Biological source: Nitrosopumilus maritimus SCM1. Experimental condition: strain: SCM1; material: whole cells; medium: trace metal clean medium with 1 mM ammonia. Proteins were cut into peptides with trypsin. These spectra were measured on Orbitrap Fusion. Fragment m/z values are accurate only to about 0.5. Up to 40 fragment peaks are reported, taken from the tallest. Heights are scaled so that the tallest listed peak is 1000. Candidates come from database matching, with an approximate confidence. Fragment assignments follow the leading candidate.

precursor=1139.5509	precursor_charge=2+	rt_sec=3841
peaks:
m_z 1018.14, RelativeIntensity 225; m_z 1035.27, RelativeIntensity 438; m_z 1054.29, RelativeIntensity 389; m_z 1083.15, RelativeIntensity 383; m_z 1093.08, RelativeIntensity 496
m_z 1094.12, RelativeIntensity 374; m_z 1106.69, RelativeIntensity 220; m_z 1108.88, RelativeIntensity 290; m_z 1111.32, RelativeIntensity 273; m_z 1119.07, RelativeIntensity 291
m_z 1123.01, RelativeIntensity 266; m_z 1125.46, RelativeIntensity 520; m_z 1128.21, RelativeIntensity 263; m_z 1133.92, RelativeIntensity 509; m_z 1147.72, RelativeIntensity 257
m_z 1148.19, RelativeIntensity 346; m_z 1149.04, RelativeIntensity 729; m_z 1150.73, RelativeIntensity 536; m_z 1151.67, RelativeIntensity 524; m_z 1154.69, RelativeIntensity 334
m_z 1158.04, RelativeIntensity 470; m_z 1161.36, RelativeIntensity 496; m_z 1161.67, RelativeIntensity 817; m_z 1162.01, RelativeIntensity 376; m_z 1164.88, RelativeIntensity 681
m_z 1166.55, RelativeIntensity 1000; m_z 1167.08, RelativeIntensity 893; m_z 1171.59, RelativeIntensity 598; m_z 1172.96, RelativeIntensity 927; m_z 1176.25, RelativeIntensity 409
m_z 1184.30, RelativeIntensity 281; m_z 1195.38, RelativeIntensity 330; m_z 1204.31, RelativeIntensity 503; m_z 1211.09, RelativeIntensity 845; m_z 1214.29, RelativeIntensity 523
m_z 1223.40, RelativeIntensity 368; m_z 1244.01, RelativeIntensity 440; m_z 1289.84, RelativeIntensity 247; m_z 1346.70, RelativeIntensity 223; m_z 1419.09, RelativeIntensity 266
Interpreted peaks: nothing assigned
Putative peptide: MEDLIDEAADYVLELASPQR
Confidence: low